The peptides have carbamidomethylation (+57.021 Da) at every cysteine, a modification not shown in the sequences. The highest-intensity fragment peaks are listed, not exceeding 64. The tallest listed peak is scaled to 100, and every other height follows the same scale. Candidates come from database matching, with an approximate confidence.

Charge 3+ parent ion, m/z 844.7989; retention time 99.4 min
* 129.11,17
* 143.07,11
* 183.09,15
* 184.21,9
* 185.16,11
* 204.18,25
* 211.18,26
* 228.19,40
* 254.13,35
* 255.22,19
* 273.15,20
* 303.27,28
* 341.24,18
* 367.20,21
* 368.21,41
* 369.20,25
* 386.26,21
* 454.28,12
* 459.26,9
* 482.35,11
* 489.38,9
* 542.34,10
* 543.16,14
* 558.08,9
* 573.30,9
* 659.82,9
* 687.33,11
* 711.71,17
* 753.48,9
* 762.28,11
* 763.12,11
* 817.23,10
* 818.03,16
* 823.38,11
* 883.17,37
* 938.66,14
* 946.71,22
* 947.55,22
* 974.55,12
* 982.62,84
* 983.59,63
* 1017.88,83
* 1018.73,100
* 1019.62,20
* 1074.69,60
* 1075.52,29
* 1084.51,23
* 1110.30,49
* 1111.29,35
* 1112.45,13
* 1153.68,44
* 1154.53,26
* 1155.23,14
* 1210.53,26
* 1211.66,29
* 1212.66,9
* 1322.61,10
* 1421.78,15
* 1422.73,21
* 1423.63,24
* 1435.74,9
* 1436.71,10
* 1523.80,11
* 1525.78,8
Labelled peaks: y1-H2O 129.11 | y2 204.18 | b2-NH3 211.18 | b2 228.19 | y3 303.27 | b4-H2O 368.21 | b4 386.26 | y5 459.26 | b5-NH3 482.35 | a6 or y10++ 542.34 | y6 573.30 | y13++ 711.71 | y14++ 762.28 | y17++ 946.71 | y19++ 1017.88 | y23++ 1210.53 | y11 1211.66 | y11 M+1 1212.66 | y13 1421.78
First choice: LNSALAAQLQTPIKFEYANGVVGK
Estimated confidence: secure, 99%
Theoretical neutral mass: 2531.3748 Da
Precursor error: +0.0 ppm
Bonds covered: 12 of 23
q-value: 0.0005
Organism: Danio rerio
Measured neutral mass: 2531.375 Da
Residues whose order the peaks leave open: S3-A4, Q8-Q10, P12-I13, K14-A18, G20-V21, G23-K24

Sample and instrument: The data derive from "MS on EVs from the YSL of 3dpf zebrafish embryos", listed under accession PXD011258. In terms of species, the sample is from Danio rerio. Sample details: material: extracellular vesicles. Enzyme used for proteolysis: trypsin. Acquisition details: instrument LTQ Orbitrap, fragmentation HCD. The fragment scans are low resolution (about ±0.5 m/z).